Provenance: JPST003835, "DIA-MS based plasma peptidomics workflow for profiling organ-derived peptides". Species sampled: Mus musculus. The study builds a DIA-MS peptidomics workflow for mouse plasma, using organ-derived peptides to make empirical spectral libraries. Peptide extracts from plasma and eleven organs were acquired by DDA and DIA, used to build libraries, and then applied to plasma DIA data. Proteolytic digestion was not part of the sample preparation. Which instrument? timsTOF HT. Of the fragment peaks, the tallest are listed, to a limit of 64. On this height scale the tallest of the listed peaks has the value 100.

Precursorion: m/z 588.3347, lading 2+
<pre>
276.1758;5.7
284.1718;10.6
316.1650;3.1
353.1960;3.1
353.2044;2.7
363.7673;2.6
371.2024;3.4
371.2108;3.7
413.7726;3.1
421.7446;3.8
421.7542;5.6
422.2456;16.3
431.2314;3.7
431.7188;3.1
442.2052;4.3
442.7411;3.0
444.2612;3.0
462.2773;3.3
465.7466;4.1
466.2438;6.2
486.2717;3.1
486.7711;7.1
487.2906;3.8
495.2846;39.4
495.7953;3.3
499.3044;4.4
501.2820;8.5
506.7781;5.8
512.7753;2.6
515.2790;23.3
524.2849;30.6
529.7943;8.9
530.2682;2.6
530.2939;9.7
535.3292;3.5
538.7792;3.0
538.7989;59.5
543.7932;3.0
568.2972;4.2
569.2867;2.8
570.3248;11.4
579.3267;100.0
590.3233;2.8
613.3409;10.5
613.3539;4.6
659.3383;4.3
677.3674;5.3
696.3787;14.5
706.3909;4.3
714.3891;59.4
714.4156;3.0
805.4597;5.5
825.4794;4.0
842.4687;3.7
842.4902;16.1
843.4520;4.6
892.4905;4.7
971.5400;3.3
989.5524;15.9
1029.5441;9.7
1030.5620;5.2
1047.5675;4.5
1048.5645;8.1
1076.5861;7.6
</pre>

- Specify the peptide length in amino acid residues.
  Number of residues: 10.

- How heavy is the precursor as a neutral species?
  With 1.00728 as the proton mass, (m/z − 1.00728) × 2 = 1174.655 Da.

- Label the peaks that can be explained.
  y2 284.17 | y3 371.20 | y4 499.30 | y5 613.34 | y6 714.39 | y7 842.49 | y7++ 421.74 | y8 989.55 | y8++ 495.28 | y9 1076.59 | y9++ 538.80 | b4 462.28 | b6 677.37 | b7 805.46 | b8 892.49 | b9 1029.54 | b9++ 515.28 | y3-H2O 353.20 | y6-H2O 696.38 | y8-H2O 971.54 | y8-H2O++ 486.27 | y8-NH3++ 486.77 | y9-H2O++ 529.79 | b3-H2O 316.17 | b4-H2O 444.26 | b6-H2O 659.34 | prec-H2O++ 579.33 | y9-H2O++ isotope 530.29

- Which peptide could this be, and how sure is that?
  1. VSFKTNKSHK | confident, 99%

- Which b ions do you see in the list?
  b4, b6, b7, b8 and b9.